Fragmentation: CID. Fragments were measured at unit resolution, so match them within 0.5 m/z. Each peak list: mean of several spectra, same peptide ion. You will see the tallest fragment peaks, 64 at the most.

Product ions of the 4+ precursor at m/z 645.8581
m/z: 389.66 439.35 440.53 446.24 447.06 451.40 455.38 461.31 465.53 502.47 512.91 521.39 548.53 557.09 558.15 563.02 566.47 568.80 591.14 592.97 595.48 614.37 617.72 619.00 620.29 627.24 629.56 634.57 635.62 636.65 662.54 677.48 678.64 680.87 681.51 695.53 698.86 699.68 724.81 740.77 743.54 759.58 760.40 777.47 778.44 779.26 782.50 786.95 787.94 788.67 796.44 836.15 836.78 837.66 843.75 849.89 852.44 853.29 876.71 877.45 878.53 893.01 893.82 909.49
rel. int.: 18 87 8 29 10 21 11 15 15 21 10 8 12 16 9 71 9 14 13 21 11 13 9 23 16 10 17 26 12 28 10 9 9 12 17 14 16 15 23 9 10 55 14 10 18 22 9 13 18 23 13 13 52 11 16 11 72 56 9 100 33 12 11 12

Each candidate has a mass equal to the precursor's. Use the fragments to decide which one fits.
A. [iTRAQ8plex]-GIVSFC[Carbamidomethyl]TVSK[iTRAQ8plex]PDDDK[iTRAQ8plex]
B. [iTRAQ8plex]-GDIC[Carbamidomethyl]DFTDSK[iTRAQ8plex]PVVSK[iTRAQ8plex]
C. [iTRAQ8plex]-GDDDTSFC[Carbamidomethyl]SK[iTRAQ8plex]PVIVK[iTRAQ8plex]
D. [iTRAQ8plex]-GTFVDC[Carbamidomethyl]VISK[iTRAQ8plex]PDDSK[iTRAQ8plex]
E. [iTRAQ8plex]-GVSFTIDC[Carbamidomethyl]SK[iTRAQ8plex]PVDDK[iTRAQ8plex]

E, that is, [iTRAQ8plex]-GVSFTIDC[Carbamidomethyl]SK[iTRAQ8plex]PVDDK[iTRAQ8plex]. b and y ions matched to peaks: 8 for A, 2 for B, 5 for C, 3 for D and 20 for E.

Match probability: 99%
Interpreted peaks: 439.35 = y5++; 451.40 = y1; 461.31 = b2; 512.91 = b7++; 566.47 = y2; 592.97 = b8++; 636.65 = b9++; 677.48 = b4-H2O; 681.51 = y3; 695.53 = b4; 779.26 = y8++; 796.44 = b5; 836.78 = y9++; 852.44 = b10++; 877.45 = y5; 878.53 = y5 isotope; 893.01 = y10++; 909.49 = b6